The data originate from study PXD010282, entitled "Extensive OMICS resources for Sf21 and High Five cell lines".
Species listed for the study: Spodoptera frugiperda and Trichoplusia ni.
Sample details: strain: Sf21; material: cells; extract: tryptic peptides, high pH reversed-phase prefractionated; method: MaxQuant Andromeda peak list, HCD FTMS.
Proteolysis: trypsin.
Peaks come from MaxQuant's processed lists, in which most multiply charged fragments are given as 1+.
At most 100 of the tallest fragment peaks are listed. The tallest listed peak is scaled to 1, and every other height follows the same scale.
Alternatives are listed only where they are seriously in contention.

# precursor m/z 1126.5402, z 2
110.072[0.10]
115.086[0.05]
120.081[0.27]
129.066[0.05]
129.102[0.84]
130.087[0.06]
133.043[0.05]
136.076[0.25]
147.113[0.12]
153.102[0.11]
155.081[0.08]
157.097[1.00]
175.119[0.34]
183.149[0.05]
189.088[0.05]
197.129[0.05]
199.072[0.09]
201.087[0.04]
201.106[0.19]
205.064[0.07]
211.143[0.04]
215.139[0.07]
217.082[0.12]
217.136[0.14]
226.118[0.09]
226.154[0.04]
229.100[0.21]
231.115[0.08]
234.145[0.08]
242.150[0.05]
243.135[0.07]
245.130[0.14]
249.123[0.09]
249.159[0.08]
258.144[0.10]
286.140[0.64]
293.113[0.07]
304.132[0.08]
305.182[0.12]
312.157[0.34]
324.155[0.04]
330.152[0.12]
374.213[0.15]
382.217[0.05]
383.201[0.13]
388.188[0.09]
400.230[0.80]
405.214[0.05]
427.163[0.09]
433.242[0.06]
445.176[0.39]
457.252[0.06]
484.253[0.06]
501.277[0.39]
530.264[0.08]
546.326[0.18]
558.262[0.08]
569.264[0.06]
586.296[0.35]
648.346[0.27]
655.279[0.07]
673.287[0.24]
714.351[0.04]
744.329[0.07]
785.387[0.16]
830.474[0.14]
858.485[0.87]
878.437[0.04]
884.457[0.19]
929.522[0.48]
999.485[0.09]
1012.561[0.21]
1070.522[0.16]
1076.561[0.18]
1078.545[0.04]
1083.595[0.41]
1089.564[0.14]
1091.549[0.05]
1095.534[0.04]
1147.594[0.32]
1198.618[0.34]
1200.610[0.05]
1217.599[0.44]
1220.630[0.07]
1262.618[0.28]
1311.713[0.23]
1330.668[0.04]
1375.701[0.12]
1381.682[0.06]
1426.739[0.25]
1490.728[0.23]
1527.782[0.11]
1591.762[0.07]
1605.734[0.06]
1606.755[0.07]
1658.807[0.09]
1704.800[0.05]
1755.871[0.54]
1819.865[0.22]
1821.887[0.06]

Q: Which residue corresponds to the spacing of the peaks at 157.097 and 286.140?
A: The two peaks differ by 129.043; this matches glutamate (E), residue mass 129.043.

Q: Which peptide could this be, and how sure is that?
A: GVEFPMTDLDAM[+15.9949]APIFTPQR
Confidence in the match: 0.99

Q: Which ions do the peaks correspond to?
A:
imm. F	120.081
a2	129.102
b2	157.097
y1	175.119
internal-PI-CO	183.149
internal-TD-CO	189.088
internal-TD-H2O	199.072
internal-PM-CO	201.106
internal-PI	211.143
internal-TD	217.082
internal-PQ	226.118
internal-PM	229.100
internal-FT-H2O	231.115
internal-FP	245.130
internal-FT	249.123
a3	258.144
b3	286.140
y3-H2O	382.217
y3-NH3	383.201
y3	400.230
internal-PMTD	445.176
y4-NH3	484.253
y4	501.277
b5	530.264
internal-PMTDL	558.262
y5	648.346
internal-PMTDLD	673.287
y7	858.485
y8	929.522
y9-CH4SO	1012.561
y9	1076.561
y10-CH4SO	1083.595
y10	1147.594
y11-CH4SO	1198.618
y11	1262.618
y12-CH4SO	1311.713
y12	1375.701
y13-CH4SO	1426.739
y13	1490.728
y14-CH4SO	1527.782
y14	1591.762
y15-H2O	1704.800
y16-CH4SO	1755.871
y16	1819.865

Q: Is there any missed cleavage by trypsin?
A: Zero missed sites.

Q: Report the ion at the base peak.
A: At m/z 157.097 the ion is b2, which denotes the first 2 residues (GV), charge 1+.

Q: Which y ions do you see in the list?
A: y1, y3, y4, y5, y7, y8, y9, y10, y11, y12, y13, y14 and y16.

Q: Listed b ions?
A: b2, b3 and b5.